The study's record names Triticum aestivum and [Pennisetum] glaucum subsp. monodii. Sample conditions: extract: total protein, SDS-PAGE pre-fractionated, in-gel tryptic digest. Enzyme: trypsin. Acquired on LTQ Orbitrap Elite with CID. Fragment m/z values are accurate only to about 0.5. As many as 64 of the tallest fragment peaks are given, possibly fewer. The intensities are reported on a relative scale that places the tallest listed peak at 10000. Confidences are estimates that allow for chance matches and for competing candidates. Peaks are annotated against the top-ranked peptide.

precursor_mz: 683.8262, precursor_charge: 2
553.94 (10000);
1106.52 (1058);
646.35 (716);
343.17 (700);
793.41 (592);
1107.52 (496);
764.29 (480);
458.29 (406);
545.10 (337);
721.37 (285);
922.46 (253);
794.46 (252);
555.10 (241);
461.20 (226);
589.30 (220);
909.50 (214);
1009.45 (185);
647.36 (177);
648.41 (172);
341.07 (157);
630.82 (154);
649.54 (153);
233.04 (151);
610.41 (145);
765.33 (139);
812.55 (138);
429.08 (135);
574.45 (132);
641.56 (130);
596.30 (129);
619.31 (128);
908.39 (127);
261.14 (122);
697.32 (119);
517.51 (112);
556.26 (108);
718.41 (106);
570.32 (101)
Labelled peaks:
y3+ +PAR 343.17
y4+ +D 458.29
y5+ +M 589.30
y6+ +G 646.35
y7+ +F 793.41
y8+ +E 922.46
y10+ +PS 1106.52
y10++ 553.94
b6+ 721.37
b8+ +GM 909.50
y6+ iso1 647.36
y7+ iso1 794.46
y10+ iso1 1107.52
Best match: FLPSEFGMDPAR 99%
Elemental formula: C62H91N15O18S | Monoisotopic mass: 1365.6387 Da | Explained intensity: 79% | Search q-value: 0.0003 | Measured neutral mass: 1365.638 Da | Order not fixed by the main ion series: F1-L2, P3-S4, P10-R12